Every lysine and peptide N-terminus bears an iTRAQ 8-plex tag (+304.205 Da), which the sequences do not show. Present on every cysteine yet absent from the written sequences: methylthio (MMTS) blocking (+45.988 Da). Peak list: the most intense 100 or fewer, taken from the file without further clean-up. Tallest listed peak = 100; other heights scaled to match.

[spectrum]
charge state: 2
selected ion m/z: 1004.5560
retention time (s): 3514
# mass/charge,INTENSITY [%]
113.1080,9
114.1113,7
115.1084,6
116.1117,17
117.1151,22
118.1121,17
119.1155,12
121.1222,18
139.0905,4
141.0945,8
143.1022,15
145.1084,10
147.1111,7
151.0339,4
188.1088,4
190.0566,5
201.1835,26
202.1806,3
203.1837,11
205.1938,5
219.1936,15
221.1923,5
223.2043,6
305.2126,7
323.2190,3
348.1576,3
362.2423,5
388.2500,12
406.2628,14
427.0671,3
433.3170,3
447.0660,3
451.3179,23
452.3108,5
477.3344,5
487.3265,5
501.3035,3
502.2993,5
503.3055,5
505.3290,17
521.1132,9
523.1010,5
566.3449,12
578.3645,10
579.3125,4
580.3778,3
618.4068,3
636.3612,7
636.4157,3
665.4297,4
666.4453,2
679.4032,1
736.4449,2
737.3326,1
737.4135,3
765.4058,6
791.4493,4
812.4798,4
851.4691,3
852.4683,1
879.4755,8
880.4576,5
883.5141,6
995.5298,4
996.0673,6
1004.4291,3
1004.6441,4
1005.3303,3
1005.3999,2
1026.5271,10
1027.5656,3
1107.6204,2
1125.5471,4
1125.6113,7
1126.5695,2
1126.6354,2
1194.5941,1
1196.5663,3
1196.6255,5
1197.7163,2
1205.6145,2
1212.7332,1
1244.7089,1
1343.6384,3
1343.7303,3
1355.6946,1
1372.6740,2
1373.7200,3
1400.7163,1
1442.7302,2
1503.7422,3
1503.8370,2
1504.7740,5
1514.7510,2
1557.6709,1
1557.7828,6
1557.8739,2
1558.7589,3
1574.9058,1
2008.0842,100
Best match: TVMENFVAFVDK
Assignment confidence: high
Elemental formula: C78[13C]14H146N20[15N]2O25S | Precursor mass error: +0.7 ppm | Cleavages seen: 9 of 11 | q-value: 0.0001 | Source protein: Albumin (ALB, P02769) | Position in protein: 569-580 | Order not fixed by the main ion series: N5-F6, F9-V10
Explained peaks:
451.3179 y1
117.1151 tag reporter
121.1222 tag reporter
505.3290 b2
118.1121 tag reporter
116.1117 tag reporter
406.2628 b1
119.1155 tag reporter
566.3449 y2
1026.5271 b6
113.1080 tag reporter
1125.6113 b7
636.3612 b3
305.2126 cleaved tag
114.1113 tag reporter
1557.7828 b11
883.5141 y5
765.4058 b4
115.1084 tag reporter
1196.6255 b8
487.3265 b2-18
477.3344 a2
995.5298 prec-18^2
812.4798 y4
737.4135 a4
1355.6946 y9-17

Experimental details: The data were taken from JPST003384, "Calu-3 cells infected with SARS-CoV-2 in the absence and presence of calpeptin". Sample: Homo sapiens. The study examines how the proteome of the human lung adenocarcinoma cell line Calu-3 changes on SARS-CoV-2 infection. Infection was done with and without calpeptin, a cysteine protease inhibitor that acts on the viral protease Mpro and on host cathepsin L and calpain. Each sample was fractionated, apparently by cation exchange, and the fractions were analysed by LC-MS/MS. Sample conditions: strain: Calu-3; material: cells. The digesting enzyme was trypsin. Source instrument: TripleTOF 5600.